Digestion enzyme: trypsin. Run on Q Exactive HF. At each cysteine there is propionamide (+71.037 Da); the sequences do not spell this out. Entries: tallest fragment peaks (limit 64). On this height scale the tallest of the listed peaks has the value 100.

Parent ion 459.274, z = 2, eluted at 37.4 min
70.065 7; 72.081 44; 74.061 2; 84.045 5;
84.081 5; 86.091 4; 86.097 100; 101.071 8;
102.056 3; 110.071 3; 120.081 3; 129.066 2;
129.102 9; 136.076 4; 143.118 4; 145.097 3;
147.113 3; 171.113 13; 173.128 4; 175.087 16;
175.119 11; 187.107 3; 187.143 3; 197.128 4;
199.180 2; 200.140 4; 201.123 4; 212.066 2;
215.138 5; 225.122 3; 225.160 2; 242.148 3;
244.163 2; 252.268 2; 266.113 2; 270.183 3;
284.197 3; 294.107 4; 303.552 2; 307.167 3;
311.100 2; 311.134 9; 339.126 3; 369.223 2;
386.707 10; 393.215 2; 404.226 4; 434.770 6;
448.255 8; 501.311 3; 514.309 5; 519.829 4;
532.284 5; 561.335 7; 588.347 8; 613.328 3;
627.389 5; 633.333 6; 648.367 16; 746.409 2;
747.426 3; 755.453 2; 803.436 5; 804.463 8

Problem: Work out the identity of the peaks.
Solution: 175.119 = y1 | 448.255 = y4 | 561.335 = y5 | 648.367 = y6 | 747.426 = y7 | 804.463 = y8 | 171.113 = b2 | 270.183 = b3 | 143.118 = a2 | 173.128 = internal-SL-CO | 187.107 = internal-VS | 187.143 = internal-LT-CO | 197.128 = internal-LT-H2O | 201.123 = internal-SL | 215.138 = internal-LT | 72.081 = V immonium | 74.061 = T immonium | 86.097 = L/I immonium

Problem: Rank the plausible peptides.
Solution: LGVSLTTAR
Match probability: 99%
Other contenders: none close

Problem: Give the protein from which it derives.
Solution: Elongator complex protein 6 (ELP6, E1BNP5), residues 68 to 76.

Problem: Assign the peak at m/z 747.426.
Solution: mz=747.426; ion=y7; description=the last 7 residues (VSLTTAR), charge 1+